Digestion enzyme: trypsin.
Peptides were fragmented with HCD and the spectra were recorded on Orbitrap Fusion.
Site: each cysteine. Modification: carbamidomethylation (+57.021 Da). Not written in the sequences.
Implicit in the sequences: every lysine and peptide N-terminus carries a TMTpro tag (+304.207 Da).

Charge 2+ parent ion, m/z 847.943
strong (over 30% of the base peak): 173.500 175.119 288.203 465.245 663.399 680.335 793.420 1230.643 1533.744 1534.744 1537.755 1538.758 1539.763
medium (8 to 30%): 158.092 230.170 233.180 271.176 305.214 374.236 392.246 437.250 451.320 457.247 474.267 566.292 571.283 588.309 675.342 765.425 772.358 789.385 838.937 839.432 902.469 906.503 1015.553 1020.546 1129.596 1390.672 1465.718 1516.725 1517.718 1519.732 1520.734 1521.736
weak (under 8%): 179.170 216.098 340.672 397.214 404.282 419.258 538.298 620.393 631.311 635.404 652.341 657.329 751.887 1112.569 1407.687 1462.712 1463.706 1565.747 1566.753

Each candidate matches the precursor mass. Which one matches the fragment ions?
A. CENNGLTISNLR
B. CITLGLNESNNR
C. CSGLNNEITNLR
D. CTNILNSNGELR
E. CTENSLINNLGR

D, sequence CTNILNSNGELR.

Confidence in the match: firm
Peak assignments:
ion	m/z
y1-NH3	158.09
y1	175.12
internal-TN	216.10
y2-NH3	271.18
y2	288.20
whole tag	305.21
a1	437.25
b1	465.25
y4	474.27
a2	538.30
b2	566.29
y5-NH3	571.28
y5	588.31
a3	652.34
y6-H2O	657.33
y6	675.34
b3	680.34
a4	765.43
y7-NH3	772.36
y7	789.39
b4	793.42
precursor-H2O^2	838.94
precursor-NH3^2	839.43
y8	902.47
b5	906.50
y9	1015.55
b6	1020.55
y10-NH3	1112.57
y10	1129.60
y11	1230.64
b10	1407.69